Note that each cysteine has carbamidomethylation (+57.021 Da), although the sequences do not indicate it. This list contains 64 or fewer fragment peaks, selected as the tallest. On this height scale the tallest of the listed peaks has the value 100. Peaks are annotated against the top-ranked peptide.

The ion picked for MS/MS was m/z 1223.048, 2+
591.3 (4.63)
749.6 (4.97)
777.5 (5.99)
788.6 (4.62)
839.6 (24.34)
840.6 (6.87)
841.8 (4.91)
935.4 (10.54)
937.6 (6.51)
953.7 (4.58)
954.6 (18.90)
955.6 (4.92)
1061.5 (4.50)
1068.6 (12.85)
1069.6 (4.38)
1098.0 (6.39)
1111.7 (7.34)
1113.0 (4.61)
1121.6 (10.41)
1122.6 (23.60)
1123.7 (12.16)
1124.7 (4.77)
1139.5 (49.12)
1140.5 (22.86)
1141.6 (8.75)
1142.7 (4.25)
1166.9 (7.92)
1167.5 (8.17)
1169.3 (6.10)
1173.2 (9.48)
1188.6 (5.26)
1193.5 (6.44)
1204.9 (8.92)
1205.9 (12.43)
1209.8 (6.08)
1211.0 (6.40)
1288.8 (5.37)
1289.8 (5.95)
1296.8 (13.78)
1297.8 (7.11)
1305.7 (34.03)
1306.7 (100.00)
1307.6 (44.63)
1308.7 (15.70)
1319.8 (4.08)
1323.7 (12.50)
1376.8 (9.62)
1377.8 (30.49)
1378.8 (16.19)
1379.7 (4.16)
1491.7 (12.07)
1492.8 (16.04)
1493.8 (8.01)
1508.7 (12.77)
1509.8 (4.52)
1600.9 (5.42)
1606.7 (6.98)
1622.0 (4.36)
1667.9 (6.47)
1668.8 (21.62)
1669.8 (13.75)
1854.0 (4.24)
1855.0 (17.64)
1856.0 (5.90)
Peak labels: 839.6 is y(7), 954.6 is y(8) +N(+0.98), 1122.6 is y(10) +PA, 1209.8 is y(11) +S, 1306.7 is y(12) +P, 1377.8 is y(13) +A, 1508.7 is y(14) +M, 1668.8 is y(15) +C, 1855.0 is y(16) +W, 591.3 is b(5), 777.5 is b(6) +W, 1068.6 is b(8) +CM, 1139.5 is b(9) +A, 1323.7 is b(11) +PS, 1491.7 is b(13) +PA, 1606.7 is b(14) +N(+0.98), 1288.8 is y(12)-H2O, 1289.8 is y(12)-NH3, 1121.6 is b(9)-H2O, 1305.7 is b(11)-H2O, 749.6 is a(6), 1111.7 is a(9), 840.6 is y(7) iso1, 955.6 is y(8) iso1, 1069.6 is b(8) iso1, 1123.7 is y(10) iso1, 1140.5 is b(9) iso1, 1307.6 is y(12) iso1, 1378.8 is y(13) iso1, 1509.8 is y(14) iso1, 1669.8 is y(15) iso1, 1856.0 is y(16) iso1
Rank 1: CGFLLWCMAPSPAN(+0.98)GAEMLYR
Certainty: 90%
Runners-up: none close
Molecular formula: C108H161N27O30S4 | Intensity explained: 71% | Bonds covered: 9 of 20 | From protein: Receptor expression-enhancing protein 5 (Reep5, Q60870) | Location: 114-134 | Species: Mus musculus

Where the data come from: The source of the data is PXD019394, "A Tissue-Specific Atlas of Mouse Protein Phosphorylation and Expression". Taxon: Mus musculus. Part of a tissue atlas of mouse protein expression and phosphorylation across nine tissues. These runs hold brain protein expression profiled by GeLC-MS, with 12 gel slices, and testis phosphoproteome profiled by SCX fractionation and IMAC enrichment, with 12 fractions each injected twice. Protease used: trypsin. Fragment spectra were generated by CID and measured on LTQ Orbitrap. The fragment scans are low resolution (about ±0.5 m/z).